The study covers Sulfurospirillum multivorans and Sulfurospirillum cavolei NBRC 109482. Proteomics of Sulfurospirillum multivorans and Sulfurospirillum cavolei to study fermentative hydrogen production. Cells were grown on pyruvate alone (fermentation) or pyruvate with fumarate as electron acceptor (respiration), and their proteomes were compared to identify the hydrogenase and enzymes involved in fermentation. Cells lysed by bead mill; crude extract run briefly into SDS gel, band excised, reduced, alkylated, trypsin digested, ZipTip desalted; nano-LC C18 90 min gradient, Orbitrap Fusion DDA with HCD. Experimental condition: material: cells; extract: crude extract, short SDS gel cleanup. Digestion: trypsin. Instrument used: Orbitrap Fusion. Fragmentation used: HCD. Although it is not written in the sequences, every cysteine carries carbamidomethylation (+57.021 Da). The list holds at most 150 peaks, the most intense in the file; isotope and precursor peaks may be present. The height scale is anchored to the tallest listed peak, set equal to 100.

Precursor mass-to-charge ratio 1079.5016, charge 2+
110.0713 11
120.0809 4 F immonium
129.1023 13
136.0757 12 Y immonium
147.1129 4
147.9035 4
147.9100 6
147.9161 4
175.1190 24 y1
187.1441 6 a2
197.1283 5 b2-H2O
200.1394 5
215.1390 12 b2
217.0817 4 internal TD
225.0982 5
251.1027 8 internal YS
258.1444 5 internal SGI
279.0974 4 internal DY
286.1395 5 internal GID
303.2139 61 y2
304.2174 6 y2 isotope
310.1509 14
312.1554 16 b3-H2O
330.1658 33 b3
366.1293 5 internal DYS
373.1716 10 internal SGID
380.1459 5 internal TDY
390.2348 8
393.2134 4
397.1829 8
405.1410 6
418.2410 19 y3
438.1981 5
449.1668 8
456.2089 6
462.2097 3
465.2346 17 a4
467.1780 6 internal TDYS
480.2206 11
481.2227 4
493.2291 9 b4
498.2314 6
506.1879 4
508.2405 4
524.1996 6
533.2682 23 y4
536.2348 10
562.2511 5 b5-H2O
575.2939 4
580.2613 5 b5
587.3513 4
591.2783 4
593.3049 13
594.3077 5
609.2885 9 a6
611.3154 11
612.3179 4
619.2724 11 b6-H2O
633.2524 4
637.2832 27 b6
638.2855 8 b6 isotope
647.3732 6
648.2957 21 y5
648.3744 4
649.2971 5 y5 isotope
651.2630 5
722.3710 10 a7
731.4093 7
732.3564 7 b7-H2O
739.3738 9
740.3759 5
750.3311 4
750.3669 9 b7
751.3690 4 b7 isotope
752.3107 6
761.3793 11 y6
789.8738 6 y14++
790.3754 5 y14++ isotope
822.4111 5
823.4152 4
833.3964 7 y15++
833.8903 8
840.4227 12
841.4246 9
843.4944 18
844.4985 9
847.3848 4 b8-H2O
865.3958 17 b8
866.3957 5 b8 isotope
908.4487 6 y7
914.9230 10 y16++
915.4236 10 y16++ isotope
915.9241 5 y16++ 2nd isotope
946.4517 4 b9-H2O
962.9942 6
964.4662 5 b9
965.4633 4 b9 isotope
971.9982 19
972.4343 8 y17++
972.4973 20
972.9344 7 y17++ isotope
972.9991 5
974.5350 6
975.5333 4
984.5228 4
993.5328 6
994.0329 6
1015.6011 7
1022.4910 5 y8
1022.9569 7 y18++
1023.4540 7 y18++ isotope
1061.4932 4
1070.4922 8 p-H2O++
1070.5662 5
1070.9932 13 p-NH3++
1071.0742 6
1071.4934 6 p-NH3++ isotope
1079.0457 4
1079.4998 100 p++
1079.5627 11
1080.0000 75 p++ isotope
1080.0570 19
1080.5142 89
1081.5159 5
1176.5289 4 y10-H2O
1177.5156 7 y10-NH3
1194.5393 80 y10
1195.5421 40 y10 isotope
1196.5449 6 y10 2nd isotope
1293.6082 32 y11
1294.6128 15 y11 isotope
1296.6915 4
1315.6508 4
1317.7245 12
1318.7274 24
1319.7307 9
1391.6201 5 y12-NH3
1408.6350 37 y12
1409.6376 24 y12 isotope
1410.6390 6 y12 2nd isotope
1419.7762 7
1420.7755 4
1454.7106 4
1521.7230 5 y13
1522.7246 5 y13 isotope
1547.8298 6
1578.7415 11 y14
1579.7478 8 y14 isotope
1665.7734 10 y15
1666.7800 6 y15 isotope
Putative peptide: ITDYSGIDVN[+0.9840]GNFIDDDKR - fairly confident
Modified residues: deamidation on N10; Elemental formula: C92H140N24O36; Calculated monoisotopic mass: 2156.9862 Da; Precursor mass error: +1.1 ppm; Backbone bonds with an ion: 17 of 18; From protein: Protein TolB (SMUL_0692, A0AA86AJS5); Protein's organism: Sulfurospirillum multivorans; Precursor neutral mass: 2156.989 Da